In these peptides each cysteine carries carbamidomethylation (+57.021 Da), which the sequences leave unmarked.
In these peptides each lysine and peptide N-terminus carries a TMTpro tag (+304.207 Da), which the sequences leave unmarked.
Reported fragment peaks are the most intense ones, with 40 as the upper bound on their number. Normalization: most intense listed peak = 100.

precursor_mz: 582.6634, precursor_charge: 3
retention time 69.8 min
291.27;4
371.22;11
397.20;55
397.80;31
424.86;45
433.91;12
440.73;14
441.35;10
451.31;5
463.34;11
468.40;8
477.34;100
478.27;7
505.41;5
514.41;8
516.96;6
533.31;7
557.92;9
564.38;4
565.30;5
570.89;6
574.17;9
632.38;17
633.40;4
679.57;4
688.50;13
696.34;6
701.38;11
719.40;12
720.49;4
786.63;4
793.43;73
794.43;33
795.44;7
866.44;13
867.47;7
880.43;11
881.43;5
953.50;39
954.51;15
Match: EVVSFSPDPLPVR, probability 0.99
Mods: only the fixed ones
Calculated mass: 1744.9684 Da
Matched intensity: 78%
Bond coverage: 9 of 12
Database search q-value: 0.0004
From protein: Cytosolic endo-beta-N-acetylglucosaminidase (ENGASE, Q8NFI3)
Precursor neutral mass: 1744.968 Da
Peak labels:
291.27;4 [y5^2+]
371.22;11 [y3]
397.20;55 [y7^2+]
397.80;31 [unknown]
424.86;45 [unknown]
433.91;12 [b5^2+]
440.73;14 [y8^2+]
441.35;10 [unknown]
451.31;5 [unknown]
463.34;11 [unknown]
468.40;8 [b6-18^2+]
477.34;100 [b6^2+]
478.27;7 [unknown]
505.41;5 [unknown]
514.41;8 [y9^2+]
516.96;6 [b7-18^2+]
533.31;7 [b2]
557.92;9 [y10^2+]
564.38;4 [y5-17]
565.30;5 [unknown]
570.89;6 [unknown]
574.17;9 [unknown]
632.38;17 [b3]
633.40;4 [b3 isotope]
679.57;4 [unknown]
688.50;13 [b10^2+]
696.34;6 [y6]
701.38;11 [b4-18]
719.40;12 [b4]
720.49;4 [b4 isotope]
786.63;4 [b12^2+]
793.43;73 [y7]
794.43;33 [y7 isotope]
795.44;7 [unknown]
866.44;13 [b5]
867.47;7 [b5 isotope]
880.43;11 [y8]
881.43;5 [y8 isotope]
953.50;39 [b6]
954.51;15 [b6 isotope]

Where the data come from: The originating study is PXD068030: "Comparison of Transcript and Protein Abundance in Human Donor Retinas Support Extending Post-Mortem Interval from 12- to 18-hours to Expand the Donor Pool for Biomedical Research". Origin (species): Homo sapiens. Conditions of this sample: material: retina (macular punch inferior to fovea); mixed in multiplex: post-mortem interval 12 h and 18 h, 7 donors; fraction: high pH fraction 22% acetonitrile. Proteins were subjected to digestion with trypsin. Run on Orbitrap Eclipse, fragmented with CID. Fragment tolerance: 0.5 m/z.